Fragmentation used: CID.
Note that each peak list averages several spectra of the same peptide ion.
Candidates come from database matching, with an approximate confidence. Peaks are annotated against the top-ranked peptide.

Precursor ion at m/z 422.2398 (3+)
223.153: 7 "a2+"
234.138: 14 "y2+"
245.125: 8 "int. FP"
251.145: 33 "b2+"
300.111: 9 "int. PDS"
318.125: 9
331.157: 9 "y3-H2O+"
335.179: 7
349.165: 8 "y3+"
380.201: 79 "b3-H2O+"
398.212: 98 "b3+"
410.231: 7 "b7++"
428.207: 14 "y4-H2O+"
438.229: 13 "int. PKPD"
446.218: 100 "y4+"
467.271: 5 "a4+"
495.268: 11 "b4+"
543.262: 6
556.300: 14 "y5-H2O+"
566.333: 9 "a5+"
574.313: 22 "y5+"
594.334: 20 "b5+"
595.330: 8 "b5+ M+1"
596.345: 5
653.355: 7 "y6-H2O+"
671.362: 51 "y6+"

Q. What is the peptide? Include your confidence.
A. HLFPVPKPDSK - confident

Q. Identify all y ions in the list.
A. y2, y3, y4, y5 and y6.

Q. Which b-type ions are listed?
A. b2, b3, b4, b5 and b7.

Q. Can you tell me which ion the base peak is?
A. Ion: y4+. m/z: 446.218. Corresponds to the last 4 residues (PDSK), charge 1+.